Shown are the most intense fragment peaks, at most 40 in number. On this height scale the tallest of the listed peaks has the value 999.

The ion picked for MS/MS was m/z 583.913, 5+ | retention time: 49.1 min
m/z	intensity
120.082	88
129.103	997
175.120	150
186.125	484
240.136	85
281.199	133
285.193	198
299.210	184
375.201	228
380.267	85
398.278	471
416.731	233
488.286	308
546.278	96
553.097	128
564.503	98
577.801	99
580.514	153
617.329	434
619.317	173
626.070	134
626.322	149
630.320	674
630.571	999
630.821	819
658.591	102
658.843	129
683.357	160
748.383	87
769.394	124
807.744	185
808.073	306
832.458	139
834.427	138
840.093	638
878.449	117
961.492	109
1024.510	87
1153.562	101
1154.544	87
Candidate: VGKIPDEEVRQAVEKFEESKELAER
Probability correct: 99%
Close rivals: nothing close
Elemental formula: C126H207N35O44 | Calculated monoisotopic mass: 2914.5036 Da | From protein: Endophilin-A3 (SH3GL3, Q99963) | Location: 175-199 | Species: Homo sapiens | Neutral mass: 2914.529 Da | Residues the ladder does not order: V1-K3, E7-E14, F16-E17, S19-K20, A23-E24
Peak annotations: imm F (120.08) | a2 (129.10) | y1 (175.12) | GK internal (186.13) | b3 (285.19) | GKI internal (299.21) | y3 (375.20) | b4-H2O (380.27) | b4 (398.28) | y7++ (416.73) | y4 (488.29) | y5 (617.33) | y10++ (619.32) | y11++ (683.36) | y19+++ (769.39) | y20+++ (807.74) | y20+++ iso1 (808.07) | y7 (832.46) | y21+++ (840.09) | y8 (961.49)

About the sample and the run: Species: Homo sapiens. Enzymatic digestion was performed using trypsin. Which fragmentation method? HCD.